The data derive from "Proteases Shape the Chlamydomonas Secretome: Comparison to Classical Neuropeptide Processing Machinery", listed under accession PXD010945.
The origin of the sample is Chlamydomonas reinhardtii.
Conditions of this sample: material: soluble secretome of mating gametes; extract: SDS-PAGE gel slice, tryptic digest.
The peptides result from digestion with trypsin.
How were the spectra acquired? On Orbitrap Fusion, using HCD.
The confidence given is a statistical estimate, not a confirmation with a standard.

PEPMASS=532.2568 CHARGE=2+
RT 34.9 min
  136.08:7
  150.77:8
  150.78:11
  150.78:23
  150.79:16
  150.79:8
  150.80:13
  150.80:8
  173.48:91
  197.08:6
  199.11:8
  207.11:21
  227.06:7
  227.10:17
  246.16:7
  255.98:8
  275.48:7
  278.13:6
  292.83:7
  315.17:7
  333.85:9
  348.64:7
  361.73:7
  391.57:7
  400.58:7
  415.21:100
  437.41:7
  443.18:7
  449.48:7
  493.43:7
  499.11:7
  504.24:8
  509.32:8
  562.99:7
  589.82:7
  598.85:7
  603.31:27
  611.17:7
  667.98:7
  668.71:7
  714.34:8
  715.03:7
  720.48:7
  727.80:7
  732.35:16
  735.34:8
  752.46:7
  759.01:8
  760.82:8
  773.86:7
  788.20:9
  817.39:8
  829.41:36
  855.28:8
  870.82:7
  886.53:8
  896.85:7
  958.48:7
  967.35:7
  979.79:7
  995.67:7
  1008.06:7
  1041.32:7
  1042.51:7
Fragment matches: 246.16 [y2 +AR], 504.24 [y4 +EE], 603.31 [y5 +V], 732.35 [y6 +E], 829.41 [y7 +P], 415.21 [y7^2+], 714.34 [y6-H2O], 207.11 [a2], 136.08 [imm. Y]
First choice: YAPEVEEAR, 99%
Calculated monoisotopic mass: 1062.4982 Da | Mass error: +0.8 ppm | Share of listed intensity explained: 30% | Cleavages seen: 5 of 8 | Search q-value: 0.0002 | From protein: Phosducin domain-containing protein (CHLRE_06g291900v5, A0A2K3DQB1) | Location: 40-48 | Species: Chlamydomonas reinhardtii | Observed mass: 1062.499 Da | Stretches of unproven order: Y1-A2, A8-R9